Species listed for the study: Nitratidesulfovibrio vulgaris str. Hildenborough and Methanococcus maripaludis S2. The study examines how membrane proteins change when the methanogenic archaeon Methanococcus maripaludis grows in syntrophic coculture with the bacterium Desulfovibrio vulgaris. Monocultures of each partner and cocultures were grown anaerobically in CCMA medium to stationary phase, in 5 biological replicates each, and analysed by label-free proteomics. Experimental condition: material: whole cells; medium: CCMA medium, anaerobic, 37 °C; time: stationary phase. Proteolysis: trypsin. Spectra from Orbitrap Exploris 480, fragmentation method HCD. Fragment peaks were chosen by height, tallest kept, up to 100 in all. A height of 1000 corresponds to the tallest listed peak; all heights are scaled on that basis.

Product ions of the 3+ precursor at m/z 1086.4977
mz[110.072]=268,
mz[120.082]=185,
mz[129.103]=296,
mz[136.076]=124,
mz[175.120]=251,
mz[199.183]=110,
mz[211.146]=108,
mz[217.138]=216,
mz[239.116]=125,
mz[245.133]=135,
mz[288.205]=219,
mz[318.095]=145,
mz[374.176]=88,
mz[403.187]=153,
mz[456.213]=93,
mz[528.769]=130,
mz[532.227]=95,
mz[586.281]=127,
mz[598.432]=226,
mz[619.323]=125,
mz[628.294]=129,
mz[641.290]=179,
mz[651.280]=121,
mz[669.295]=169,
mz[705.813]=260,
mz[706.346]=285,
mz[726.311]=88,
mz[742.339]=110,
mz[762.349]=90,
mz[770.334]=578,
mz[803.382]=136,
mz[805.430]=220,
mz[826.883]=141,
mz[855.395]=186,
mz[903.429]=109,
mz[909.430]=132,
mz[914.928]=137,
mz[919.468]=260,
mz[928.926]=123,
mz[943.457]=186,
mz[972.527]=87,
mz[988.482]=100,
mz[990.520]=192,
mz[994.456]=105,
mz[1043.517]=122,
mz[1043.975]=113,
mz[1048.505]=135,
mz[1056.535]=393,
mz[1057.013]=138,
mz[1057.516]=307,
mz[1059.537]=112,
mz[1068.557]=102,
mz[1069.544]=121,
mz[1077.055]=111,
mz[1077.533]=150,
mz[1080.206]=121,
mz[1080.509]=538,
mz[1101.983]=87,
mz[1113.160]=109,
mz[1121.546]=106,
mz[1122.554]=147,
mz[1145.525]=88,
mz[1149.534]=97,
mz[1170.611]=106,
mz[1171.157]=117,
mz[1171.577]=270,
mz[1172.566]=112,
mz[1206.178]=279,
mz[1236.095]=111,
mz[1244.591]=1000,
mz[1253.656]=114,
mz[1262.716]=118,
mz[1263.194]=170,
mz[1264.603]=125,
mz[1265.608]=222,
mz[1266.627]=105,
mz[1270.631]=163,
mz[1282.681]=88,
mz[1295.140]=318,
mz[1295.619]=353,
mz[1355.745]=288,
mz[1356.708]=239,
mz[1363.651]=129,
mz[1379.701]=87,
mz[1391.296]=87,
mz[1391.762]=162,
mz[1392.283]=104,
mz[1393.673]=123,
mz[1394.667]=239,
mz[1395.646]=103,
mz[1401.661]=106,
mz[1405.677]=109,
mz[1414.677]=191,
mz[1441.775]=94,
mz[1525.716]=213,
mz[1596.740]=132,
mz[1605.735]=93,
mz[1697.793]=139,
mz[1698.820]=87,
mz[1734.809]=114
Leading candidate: DSDITHTPMFHQIEGFMVDHNVSMAELR
Confidence: 0.90
Next best: none
Formula: C140H213N39O45S3
Monoisotopic mass: 3256.4740 Da
Cleavages seen: 20 of 27
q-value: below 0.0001
Protein's organism: Nitratidesulfovibrio vulgaris
Order taken from the database: D1-D3, I4-T5, P8-F10, M24-E26
Fragment assignments: 110.072: imm. H, 120.082: imm. F, 175.120: y1, 239.116: int(TH), 288.205: y2, 318.095: b3, 528.769: y9++, 532.227: b5, 586.281: y10++, 619.323: y5, 641.290: a6, 651.280: b6-H2O, 669.295: b6, 705.813: b12++, 706.346: y6, 742.339: a7, 762.349: b13++, 770.334: b7, 803.382: y14++, 805.430: y7, 826.883: b14++, 855.395: b15++, 919.468: y8, 928.926: b16++, 988.482: y17++, 994.456: b17++, 1043.975: b18++, 1048.505: y18-NH3++, 1056.535: y9, 1057.013: y18++, 1057.516: y18++ iso1, 1080.509: precursor-H2O+++, 1121.546: y19-H2O++, 1171.577: y10, 1236.095: y21-NH3++, 1244.591: y21++, 1270.631: y11, 1295.140: y22++, 1363.651: y23++, 1401.661: y12, 1405.677: y24-NH3++, 1605.735: y14, 1734.809: y15